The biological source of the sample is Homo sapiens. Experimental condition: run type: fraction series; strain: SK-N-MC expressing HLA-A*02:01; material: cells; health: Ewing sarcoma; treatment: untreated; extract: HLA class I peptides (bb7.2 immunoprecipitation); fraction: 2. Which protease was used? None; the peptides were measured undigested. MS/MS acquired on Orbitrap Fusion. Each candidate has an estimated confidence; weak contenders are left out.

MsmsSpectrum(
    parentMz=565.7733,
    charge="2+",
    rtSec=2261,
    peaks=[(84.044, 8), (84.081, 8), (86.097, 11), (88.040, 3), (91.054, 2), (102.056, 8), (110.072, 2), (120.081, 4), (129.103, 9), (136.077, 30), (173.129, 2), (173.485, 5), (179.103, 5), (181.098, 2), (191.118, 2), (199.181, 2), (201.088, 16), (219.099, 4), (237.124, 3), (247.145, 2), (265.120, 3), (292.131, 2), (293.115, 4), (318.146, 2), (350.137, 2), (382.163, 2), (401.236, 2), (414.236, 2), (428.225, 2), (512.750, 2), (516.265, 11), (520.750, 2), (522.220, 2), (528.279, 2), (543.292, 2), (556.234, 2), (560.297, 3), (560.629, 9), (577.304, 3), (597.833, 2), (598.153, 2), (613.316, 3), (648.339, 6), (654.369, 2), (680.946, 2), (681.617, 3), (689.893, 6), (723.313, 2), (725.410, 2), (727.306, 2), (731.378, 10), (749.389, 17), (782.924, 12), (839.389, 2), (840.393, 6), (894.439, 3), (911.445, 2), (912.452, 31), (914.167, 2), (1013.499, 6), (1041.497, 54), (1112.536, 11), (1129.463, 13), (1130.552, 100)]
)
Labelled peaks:
imm E-18: 84.044
imm K-17: 84.081
imm E: 102.056
imm Y: 136.077
y(2)-18: 201.088
y(2): 219.099
internal GEY: 350.137
y(3): 382.163
b(4): 414.236
b(5): 577.304
b(6): 648.339
b(7)-18: 731.378
b(7): 749.389
b(8)-18: 894.439
b(8): 912.452
a(9): 1013.499
b(9): 1041.497
Ranking:
1. KVGEYATYEA [99%]
Modified residues: none; Mass error: +2.6 ppm; Protein: Matrix metalloproteinase-14 (MMP14, P50281); Protein positions: 134-143; Measured neutral mass: 1129.532 Da; Order taken from the database: K1-E4
Probable co-eluting peptide: RLMDPPSNEA (2+), giving b(3) 401.236, b(4) 516.265, b(5) 613.316, b(8) 911.445